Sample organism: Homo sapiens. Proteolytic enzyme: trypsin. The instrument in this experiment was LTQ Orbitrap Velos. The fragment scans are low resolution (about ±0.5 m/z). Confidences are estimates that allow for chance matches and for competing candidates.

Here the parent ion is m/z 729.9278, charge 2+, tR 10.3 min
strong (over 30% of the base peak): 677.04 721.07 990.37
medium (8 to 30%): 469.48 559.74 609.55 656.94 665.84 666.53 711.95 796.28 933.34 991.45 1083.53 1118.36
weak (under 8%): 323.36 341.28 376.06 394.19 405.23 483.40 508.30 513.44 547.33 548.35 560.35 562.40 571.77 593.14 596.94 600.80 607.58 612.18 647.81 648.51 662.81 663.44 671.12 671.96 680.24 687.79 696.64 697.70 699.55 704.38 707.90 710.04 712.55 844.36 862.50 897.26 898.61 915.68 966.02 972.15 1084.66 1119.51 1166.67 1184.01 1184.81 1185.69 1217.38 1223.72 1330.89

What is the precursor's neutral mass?
It is 1457.841 Da, since (m/z − 1.00728) × 2 gives that value.

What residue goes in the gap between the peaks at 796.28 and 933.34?
Subtraction gives 137.06, which matches the residue mass of histidine (H) (137.06).

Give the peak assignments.
341.28 = b3 | 376.06 = y4 | 469.48 = b4 | 508.30 = b5-H2O | 559.74 = y11++ | 562.40 = y6 | 609.55 = y12++ | 656.94 = b13++ or y13-H2O++ | 663.44 = b6 | 665.84 = y13++ | 721.07 = parent-H2O++ | 796.28 = y8 | 897.26 = b8 | 933.34 = y9 | 990.37 = y10 | 991.45 = y10 M+1 | 1083.53 = b10 | 1084.66 = b10 M+1 | 1118.36 = y11 | 1119.51 = y11 M+1 | 1166.67 = b11-H2O

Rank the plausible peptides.
KLVKGHAYSVTGAK 0.99

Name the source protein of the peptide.
Calpain-1 catalytic subunit (CAPN1, P07384), residues 267 to 280.

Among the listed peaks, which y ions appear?
y4, y6, y8, y9, y10, y11, y12 and y13.

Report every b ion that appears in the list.
b3, b4, b6, b8 and b10.